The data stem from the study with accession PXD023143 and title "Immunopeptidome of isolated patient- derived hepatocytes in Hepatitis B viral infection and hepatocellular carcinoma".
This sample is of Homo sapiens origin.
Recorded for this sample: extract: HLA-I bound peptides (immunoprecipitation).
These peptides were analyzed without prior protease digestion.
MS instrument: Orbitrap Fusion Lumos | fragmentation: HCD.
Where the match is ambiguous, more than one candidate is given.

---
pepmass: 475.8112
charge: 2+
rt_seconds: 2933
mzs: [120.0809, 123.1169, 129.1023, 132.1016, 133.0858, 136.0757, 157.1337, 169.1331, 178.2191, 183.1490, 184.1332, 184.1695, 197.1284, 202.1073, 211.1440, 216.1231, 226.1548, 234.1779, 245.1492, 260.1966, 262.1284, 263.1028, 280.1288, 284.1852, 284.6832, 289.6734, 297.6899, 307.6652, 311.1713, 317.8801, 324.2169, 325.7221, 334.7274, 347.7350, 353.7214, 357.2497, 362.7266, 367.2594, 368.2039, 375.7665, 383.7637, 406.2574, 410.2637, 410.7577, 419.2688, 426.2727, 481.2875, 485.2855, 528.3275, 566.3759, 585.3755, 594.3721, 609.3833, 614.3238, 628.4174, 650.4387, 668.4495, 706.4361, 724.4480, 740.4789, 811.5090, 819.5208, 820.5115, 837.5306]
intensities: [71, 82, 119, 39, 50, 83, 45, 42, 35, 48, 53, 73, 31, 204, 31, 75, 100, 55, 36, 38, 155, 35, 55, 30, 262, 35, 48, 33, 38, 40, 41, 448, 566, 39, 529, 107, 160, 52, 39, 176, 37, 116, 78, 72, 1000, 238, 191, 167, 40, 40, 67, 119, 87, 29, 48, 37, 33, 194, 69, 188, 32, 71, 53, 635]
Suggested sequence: IPNRIPKI
Match probability: 0.99
Theoretical neutral mass: 949.6073 Da
Bond coverage: 6 of 7
Protein: Cilia- and flagella-associated protein 97 (CFAP97, Q9P2B7)
Stretches of unproven order: N3-R4
Assigned peaks: y1 +I at 132.1016; y2 +K at 260.1966; y3 +P at 357.2497; y6 +NRI at 740.4789; y7 +P at 837.5306; y7++ at 419.2688; b2 +IP at 211.1440; b4 +NR at 481.2875; b5 +I at 594.3721; b5++ at 297.6899; b7 +PK at 819.5208; b7++ at 410.2637; y7-NH3 at 820.5115; y7-NH3++ at 410.7577; a2 at 183.1490; a5 at 566.3759; internal PNR at 368.2039; internal PNRIPK at 706.4361